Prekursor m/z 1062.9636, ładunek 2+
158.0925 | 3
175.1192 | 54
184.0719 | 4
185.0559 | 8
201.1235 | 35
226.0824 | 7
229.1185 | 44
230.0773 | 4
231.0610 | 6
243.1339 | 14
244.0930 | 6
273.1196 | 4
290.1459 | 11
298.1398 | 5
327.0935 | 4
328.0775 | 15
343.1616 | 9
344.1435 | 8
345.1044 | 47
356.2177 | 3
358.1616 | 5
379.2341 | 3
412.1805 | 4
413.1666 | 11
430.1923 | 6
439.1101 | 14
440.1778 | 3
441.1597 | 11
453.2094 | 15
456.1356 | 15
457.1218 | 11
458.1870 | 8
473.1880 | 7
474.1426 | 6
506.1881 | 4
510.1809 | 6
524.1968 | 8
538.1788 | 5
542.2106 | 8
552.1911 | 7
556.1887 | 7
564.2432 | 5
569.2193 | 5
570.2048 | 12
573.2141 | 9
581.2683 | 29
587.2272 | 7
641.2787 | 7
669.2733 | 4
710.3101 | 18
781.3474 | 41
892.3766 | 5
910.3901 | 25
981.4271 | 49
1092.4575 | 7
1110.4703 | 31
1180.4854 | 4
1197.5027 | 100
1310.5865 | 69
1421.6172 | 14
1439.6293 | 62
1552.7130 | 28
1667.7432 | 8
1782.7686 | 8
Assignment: VENN(deam)DIELSEAEAEQYDR (confidence 0.85) or VEN(deam)NDIELSEAEAEQYDR (confidence 0.15)
The peaks do not settle the modification site.
Mods: deamidation on N4; Formula: C87H133N23O39; Monoisotopic mass: 2123.9131 Da; Precursor error: -0.2 ppm; Backbone bonds with an ion: 16 of 17; Residues whose order the peaks leave open: V1-E2
What each peak is (first sequence): [(158.0925, "y1-NH3"), (175.1192, "y1"), (201.1235, "a2"), (226.0824, "internal EN-H2O"), (229.1185, "b2"), (230.0773, "internal NN(deam)"), (231.0610, "internal N(deam)D"), (243.1339, "internal IE"), (244.0930, "internal EN"), (273.1196, "y2-NH3"), (290.1459, "y2"), (343.1616, "b3"), (344.1435, "internal N(deam)DI"), (345.1044, "internal NN(deam)D"), (356.2177, "internal IEL"), (358.1616, "internal DIE"), (430.1923, "a4"), (440.1778, "b4-H2O"), (441.1597, "b4-NH3"), (453.2094, "y3"), (458.1870, "b4"), (473.1880, "internal N(deam)DIE"), (474.1426, "internal ENN(deam)D"), (556.1887, "b5-NH3"), (564.2432, "y4-NH3"), (573.2141, "b5"), (581.2683, "y4"), (669.2733, "b6-NH3"), (710.3101, "y5"), (781.3474, "y6"), (892.3766, "y7-H2O"), (910.3901, "y7"), (981.4271, "y8"), (1092.4575, "y9-H2O"), (1110.4703, "y9"), (1180.4854, "y10-NH3"), (1197.5027, "y10"), (1310.5865, "y11"), (1421.6172, "y12-H2O"), (1439.6293, "y12"), (1552.7130, "y13"), (1667.7432, "y14"), (1782.7686, "y15")]

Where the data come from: Species listed for the study: Spodoptera frugiperda and Trichoplusia ni. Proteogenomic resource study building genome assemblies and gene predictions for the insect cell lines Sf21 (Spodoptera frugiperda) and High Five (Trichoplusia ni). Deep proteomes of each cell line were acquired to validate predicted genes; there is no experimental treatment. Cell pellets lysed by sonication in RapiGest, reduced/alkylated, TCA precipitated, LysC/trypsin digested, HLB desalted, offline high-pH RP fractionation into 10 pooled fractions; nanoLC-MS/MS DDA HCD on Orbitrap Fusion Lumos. Conditions of this sample: strain: Sf21; material: cells; extract: tryptic peptides, high pH reversed-phase prefractionated; method: MaxQuant Andromeda peak list, HCD FTMS. Peptides were generated by digestion with trypsin. Charge deconvolution was applied to those fragments whose charge was readable.